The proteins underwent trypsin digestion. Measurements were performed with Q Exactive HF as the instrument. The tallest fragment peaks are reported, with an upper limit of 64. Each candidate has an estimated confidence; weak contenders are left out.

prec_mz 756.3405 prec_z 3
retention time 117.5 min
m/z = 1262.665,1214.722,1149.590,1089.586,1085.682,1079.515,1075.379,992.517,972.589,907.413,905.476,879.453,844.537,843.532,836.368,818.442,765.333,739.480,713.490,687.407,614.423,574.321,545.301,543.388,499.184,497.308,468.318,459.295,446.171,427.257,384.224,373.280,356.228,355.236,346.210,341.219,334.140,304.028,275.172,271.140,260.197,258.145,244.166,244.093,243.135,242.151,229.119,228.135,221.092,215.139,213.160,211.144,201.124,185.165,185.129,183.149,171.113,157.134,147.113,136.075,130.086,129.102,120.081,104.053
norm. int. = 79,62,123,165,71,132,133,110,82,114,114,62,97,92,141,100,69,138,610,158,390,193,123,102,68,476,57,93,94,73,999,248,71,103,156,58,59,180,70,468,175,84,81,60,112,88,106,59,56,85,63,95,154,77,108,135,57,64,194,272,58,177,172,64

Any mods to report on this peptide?
Yes. On the peptide: carbamidomethylation on C6.

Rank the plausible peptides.
1. YGYDMC[Carbamidomethyl]GLDLSSSMIDIAQK (confidence 99%)

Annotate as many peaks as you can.
M immonium = 104.053; y1-H2O = 129.102; y1-NH3 = 130.086; Y immonium = 136.075; y1 = 147.113; b2 = 221.092; y2-NH3 = 258.145; y2 = 275.172; y3 = 346.210; internal C[Carbamidomethyl]GLD = 446.171; y4 = 459.295; b4 = 499.184; y5 = 574.321; y6 = 687.407; y7 = 818.442; y8 = 905.476; y9 = 992.517; b9 = 1075.379

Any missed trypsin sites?
No, none.

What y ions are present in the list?
y1, y2, y3, y4, y5, y6, y7, y8 and y9.